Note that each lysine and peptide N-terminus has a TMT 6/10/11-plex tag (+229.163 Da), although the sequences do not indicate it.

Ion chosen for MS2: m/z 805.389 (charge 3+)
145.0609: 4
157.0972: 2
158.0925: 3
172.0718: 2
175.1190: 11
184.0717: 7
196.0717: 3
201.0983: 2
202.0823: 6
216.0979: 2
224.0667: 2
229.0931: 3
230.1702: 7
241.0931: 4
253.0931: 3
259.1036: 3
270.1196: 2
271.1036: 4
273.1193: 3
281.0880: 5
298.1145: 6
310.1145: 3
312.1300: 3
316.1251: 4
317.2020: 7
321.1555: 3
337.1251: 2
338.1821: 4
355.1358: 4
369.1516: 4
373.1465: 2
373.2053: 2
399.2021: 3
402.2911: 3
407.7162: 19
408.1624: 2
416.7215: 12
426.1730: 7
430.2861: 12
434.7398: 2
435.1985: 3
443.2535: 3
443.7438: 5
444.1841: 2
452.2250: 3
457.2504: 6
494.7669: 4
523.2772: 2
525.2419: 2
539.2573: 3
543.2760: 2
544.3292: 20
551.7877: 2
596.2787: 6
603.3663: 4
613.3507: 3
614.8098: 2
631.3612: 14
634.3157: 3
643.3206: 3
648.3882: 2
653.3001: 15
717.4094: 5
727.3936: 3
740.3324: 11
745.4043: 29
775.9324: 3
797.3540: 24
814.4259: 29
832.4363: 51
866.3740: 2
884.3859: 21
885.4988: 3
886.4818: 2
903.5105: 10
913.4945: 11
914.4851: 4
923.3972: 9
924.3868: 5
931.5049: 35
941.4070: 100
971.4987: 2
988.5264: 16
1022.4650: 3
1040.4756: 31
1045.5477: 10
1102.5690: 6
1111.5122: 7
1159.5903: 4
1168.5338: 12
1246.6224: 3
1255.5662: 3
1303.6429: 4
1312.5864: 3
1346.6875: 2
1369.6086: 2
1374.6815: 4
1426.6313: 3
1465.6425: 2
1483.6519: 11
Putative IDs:
* SINSNSVGGGGSGAVGSGSGGSNYR | very strong, 99%
PTMs: only the fixed ones
Theoretical neutral mass: 2413.1421 Da
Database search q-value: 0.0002
Assigned peaks: 145.0609 internal-GS | 157.0972 internal-VG | 158.0925 y1-NH3+ | 172.0718 internal-GGG | 175.1190 y1+ | 184.0717 internal-NS-H2O | 202.0823 internal-NS | 216.0979 internal-SGA | 229.0931 internal-GGGG | 230.1702 cleaved tag | 241.0931 internal-GSN-H2O | 259.1036 internal-GSN | 273.1193 internal-GSGA | 298.1145 internal-NSN-H2O | 316.1251 internal-NSN | 317.2020 b1+ | 321.1555 y2-NH3+ | 338.1821 y2+ | 402.2911 a2+ | 430.2861 b2+ | 435.1985 y3-NH3+ | 452.2250 y3+ | 539.2573 y4+ | 544.3292 b3+ | 596.2787 y5+ | 603.3663 a4+ | 613.3507 b4-H2O+ | 631.3612 b4+ | 653.3001 y6+ | 717.4094 a5+ | 727.3936 b5-H2O+ | 740.3324 y7+ | 745.4043 b5+ | 797.3540 y8+ | 814.4259 b6-H2O+ | 832.4363 b6+ | 866.3740 y9-H2O+ | 884.3859 y9+ | 903.5105 a7+ | 913.4945 b7-H2O+ | 914.4851 b7-NH3+ | 923.3972 y10-H2O+ | 924.3868 y10-NH3+ | 931.5049 b7+ | 941.4070 y10+ | 971.4987 b8-NH3+ | 988.5264 b8+ | 1022.4650 y11-H2O+ | 1040.4756 y11+ | 1045.5477 b9+ | 1102.5690 b10+ | 1111.5122 y12+ | 1159.5903 b11+ | 1168.5338 y13+ | 1246.6224 b12+ | 1255.5662 y14+ | 1303.6429 b13+ | 1312.5864 y15+ | 1346.6875 a14+ | 1369.6086 y16+ | 1374.6815 b14+ | 1426.6313 y17+ | 1465.6425 y18-H2O+ | 1483.6519 y18+

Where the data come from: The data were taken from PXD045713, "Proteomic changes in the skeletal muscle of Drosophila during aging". The specimen is from Drosophila melanogaster. Recorded for this sample: run type: fraction series; strain: w1118; material: thorax (skeletal muscle), male; mixed conditions: age 1 week and 8 weeks; fraction: 13. Peptides were generated by digestion with trypsin. Setup: Orbitrap Fusion, HCD.